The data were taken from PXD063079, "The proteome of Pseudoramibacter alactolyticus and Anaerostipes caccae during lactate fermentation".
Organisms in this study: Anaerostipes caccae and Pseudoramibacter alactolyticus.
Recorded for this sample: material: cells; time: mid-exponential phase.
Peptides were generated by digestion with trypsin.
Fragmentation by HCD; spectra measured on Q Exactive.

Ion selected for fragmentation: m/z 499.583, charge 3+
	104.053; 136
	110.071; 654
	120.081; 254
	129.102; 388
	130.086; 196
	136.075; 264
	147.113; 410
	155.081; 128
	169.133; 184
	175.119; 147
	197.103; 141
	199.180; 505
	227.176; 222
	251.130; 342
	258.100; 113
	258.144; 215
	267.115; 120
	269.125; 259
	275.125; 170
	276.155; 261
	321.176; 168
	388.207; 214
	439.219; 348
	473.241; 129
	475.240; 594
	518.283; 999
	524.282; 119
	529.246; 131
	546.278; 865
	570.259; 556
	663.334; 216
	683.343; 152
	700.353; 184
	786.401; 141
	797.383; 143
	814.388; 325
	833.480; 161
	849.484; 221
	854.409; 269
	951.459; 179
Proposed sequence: GRFNAPGNIMYEK (confident)
Formula: C66H101N19O19S
Calculated mass: 1495.7242 Da
Observed mass: 1495.727 Da
Stretches of unproven order: G1-N4
Annotated peaks: 104.053 = imm. M, 120.081 = imm. F, 129.102 = y(1)-H2O, 130.086 = y(1)-NH3, 136.075 = imm. Y, 147.113 = y(1), 155.081 = internal-PG, 197.103 = b(2)-NH3, 258.144 = y(2)-H2O, 269.125 = internal-PGN, 276.155 = y(2), 439.219 = y(3), 475.240 = b(4), 518.283 = a(5), 529.246 = b(5)-NH3, 546.278 = b(5), 570.259 = y(4), 683.343 = y(5), 700.353 = b(7), 786.401 = a(8), 797.383 = y(6), 814.388 = b(8), 854.409 = y(7), 951.459 = y(8)